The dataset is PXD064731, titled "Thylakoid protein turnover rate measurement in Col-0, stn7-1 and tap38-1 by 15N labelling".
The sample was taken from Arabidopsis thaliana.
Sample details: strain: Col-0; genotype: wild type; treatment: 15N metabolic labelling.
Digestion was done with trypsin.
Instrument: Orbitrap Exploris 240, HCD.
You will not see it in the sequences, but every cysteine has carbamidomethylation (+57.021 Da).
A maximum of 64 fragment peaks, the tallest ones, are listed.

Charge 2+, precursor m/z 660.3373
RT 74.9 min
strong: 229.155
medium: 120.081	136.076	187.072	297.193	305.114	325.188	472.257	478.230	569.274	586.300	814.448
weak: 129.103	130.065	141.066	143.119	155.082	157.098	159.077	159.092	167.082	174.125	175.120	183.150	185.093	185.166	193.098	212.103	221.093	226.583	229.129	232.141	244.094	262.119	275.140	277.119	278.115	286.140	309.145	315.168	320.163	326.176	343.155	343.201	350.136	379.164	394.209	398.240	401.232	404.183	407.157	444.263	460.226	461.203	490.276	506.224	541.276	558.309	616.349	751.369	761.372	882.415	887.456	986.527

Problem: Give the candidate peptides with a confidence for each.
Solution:
1) GEVGYPGGIFNPL (0.99)

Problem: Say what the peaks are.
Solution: 120.08 is imm. F | 129.10 is int VG-CO | 136.08 is imm. Y | 155.08 is int PG | 157.10 is int VG | 159.08 is a2 | 187.07 is b2 | 193.10 is int GY-CO | 212.10 is int NP | 221.09 is int GY | 229.16 is y2 | 262.12 is int FN | 286.14 is b3 | 320.16 is int VGY | 325.19 is y3-H2O | 326.18 is y3-NH3 | 343.20 is y3 | 472.26 is y4-H2O | 478.23 is a5 | 506.22 is b5 | 586.30 is int PGGIFN | 814.45 is y8

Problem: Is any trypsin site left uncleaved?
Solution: None present.

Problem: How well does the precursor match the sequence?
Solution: With a calculated m/z of 660.3352, the error comes to +3.3 ppm.

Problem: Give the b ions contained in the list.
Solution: b2, b3 and b5.